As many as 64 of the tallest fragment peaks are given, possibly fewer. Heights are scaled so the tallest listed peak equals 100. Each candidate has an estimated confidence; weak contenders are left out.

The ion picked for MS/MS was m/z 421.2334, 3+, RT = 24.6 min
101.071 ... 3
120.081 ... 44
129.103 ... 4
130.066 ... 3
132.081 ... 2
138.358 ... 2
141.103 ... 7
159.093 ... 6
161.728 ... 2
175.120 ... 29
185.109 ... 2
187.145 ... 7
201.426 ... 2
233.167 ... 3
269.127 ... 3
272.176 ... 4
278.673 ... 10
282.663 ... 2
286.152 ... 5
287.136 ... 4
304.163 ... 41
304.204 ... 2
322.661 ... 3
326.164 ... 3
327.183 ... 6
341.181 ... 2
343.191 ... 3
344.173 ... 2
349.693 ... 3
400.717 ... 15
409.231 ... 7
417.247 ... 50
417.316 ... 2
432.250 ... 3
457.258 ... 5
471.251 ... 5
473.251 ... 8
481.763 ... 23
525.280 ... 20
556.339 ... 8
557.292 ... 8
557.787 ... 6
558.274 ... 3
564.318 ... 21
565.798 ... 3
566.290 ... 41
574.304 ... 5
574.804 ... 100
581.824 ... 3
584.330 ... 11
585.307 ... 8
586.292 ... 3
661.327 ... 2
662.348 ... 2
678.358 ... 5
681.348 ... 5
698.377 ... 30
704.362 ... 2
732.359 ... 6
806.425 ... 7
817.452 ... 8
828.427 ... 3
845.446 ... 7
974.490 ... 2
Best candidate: LWRGANFLER
Estimated probability: 99%
Elemental formula: C58H88N18O14; Error: +4.5 ppm; Share of listed intensity explained: 74%; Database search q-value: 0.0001; Taxon: Acididesulfobacillus acetoxydans
Ion assignments: y1 = 175.120 | y2 = 304.163 | y3 = 417.247 | y4 = 564.318 | y4^2+ = 282.663 | y5 = 678.358 | y7 = 806.425 | y8^2+ = 481.763 | y9^2+ = 574.804 | b5 = 584.330 | b6 = 698.377 | b6^2+ = 349.693 | b7 = 845.446 | y2-18 = 286.152 | y2-17 = 287.136 | y5-17 = 661.327 | y8-17^2+ = 473.251 | y9-18^2+ = 565.798 | y9-17^2+ = 566.290 | b6-17 = 681.348 | b6-17^2+ = 341.181 | b7-17 = 828.427 | b8-17^2+ = 471.251 | a2 = 272.176 | a5 = 556.339 | a7 = 817.452 | WR internal = 343.191 | imm F = 120.081 | imm W = 159.093

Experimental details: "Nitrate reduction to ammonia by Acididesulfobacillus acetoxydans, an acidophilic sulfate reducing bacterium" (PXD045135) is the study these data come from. Species: Acididesulfobacillus acetoxydans. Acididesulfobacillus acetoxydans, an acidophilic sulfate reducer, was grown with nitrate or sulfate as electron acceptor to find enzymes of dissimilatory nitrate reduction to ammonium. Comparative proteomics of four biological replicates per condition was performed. Conditions of this sample: strain: DSM 29876; material: cells; medium: anoxic basal medium with glycerol and yeast extract; time: mid-exponential phase; treatment: sulfate as electron acceptor (20 mM sulfate). Enzymatic digestion was performed using trypsin. MS instrument: Orbitrap Exploris 480 | fragmentation: HCD.